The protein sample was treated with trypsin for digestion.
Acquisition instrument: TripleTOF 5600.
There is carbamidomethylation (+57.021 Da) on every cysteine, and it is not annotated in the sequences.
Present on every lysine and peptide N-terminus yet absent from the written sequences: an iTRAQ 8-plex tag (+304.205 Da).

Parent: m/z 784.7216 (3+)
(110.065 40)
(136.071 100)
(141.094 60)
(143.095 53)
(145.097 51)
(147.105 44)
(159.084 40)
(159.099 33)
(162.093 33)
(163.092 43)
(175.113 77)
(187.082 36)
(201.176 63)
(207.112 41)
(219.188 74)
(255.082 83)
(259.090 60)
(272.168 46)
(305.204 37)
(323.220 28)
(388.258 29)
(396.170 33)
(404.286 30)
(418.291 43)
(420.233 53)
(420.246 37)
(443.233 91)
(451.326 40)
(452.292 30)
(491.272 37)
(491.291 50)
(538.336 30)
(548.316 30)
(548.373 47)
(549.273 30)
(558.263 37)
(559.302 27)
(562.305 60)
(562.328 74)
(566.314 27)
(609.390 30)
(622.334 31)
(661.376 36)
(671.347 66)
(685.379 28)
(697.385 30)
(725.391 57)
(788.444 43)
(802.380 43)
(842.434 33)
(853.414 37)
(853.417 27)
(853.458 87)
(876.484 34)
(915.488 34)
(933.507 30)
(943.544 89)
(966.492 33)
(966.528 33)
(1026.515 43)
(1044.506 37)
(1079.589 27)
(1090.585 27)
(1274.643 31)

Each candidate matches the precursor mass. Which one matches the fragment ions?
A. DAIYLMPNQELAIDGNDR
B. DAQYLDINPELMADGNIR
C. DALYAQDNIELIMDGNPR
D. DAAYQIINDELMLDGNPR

Candidate D, DAAYQIINDELMLDGNPR. Matches (b and y ions) = 2 for A, 2 for B, 9 for C and 13 for D.

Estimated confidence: confident
Fragment ions: 272.168 y2, 443.233 y4, 558.263 y5, 671.347 y6, 802.380 y7, 915.488 y8, 1044.506 y9, 420.246 b1, 491.272 b2, 562.305 b3, 725.391 b4, 853.417 b5, 966.528 b6, 1079.589 b7, 1026.515 y9-H2O